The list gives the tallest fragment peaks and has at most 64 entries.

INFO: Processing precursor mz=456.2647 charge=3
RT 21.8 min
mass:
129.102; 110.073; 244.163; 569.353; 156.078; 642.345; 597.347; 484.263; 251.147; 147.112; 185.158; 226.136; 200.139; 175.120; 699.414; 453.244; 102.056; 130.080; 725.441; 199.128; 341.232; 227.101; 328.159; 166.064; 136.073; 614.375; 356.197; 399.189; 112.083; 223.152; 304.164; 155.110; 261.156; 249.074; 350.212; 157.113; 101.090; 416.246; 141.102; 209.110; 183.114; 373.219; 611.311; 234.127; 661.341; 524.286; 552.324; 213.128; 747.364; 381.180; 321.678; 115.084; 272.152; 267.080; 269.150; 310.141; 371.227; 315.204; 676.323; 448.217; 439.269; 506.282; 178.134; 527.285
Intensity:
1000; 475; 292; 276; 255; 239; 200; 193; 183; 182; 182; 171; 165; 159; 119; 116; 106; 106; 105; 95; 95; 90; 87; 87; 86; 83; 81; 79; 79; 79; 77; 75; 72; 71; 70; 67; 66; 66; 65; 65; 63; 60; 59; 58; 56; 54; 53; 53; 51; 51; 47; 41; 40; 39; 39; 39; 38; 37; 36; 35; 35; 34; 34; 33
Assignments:
m/z 147.112: y1
m/z 244.163: y2
m/z 315.204: y3
m/z 416.246: y4
m/z 642.345: y6
m/z 321.678: y6(2+)
m/z 484.263: b4
m/z 597.347: b5
m/z 725.441: b6
m/z 129.102: y1-18
m/z 527.285: y5-18
m/z 569.353: a5
m/z 102.056: E immonium
Putative peptide: RQAQLKPETAPK
Confidence in the match: firm, 99%
Mods: none; Calculated monoisotopic mass: 1365.7728 Da; Precursor error: -0.4 ppm; Explained intensity: 38%; Bonds covered: 7 of 11; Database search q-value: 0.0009; Order not shown by the fragments: R1-Q4, P7-E8

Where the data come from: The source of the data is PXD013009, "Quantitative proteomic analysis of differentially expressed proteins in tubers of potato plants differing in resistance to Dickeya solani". Sample origin: Solanum tuberosum. Experimental condition: material: tuber tissue. enzyme=trypsin. The mass spectrometer used for acquisition was Q Exactive.